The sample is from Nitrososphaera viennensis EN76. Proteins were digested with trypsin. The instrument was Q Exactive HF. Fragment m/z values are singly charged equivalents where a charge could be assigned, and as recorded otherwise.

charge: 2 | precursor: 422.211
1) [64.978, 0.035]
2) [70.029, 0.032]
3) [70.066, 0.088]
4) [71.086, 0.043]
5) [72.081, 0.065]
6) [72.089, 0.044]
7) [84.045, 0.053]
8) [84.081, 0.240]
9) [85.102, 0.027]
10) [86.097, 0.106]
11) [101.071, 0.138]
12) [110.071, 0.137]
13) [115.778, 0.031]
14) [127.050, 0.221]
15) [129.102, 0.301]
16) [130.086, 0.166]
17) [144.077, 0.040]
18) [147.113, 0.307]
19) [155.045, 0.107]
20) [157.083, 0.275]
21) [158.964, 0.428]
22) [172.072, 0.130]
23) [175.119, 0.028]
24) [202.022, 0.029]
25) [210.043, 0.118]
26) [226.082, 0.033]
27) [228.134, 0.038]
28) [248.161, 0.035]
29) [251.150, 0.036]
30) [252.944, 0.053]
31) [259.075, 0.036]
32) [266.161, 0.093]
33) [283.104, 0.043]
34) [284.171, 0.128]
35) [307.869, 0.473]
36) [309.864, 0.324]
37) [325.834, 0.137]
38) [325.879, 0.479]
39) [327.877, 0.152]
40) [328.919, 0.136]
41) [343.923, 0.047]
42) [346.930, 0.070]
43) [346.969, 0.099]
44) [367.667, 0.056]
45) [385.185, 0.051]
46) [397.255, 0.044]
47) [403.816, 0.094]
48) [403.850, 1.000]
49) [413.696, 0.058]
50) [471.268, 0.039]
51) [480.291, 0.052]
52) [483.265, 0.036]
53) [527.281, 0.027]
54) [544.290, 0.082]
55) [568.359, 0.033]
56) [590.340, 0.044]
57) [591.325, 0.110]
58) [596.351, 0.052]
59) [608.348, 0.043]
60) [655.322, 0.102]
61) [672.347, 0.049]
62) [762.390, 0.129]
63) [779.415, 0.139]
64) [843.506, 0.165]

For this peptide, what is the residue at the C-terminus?
Lysine, K.

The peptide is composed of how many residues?
Residues: 7.

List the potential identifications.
{"GNQM[Oxidation]LHK": "almost certain"}

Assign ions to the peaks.
y1+ 147.113 | y2+ 284.171 | y3+ 397.255 | y4+ 544.290 | y5+ 672.347 | b2+ 172.072 | y1-H2O+ 129.102 | y1-NH3+ 130.086 | y2-H2O+ 266.161 | y4-CH4SO+ 480.291 | y5-CH4SO+ 608.348 | y5-NH3+ 655.322 | y6-NH3++ 385.185 | b2-NH3+ 155.045 | b3-NH3+ 283.104 | a2+ 144.077 | parent-NH3++ 413.696 | imm. Q-NH3 84.045 | imm. K-NH3 84.081 | imm. L/I 86.097 | imm. Q 101.071 | imm. H 110.071

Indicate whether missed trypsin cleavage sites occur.
There are none.

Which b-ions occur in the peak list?
b2.

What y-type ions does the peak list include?
y1, y2, y3, y4 and y5.

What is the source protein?
ABC efflux transporter, FtsX-domain permease protein (NVIE_028560, A0A060HPR4), residues 225 to 231.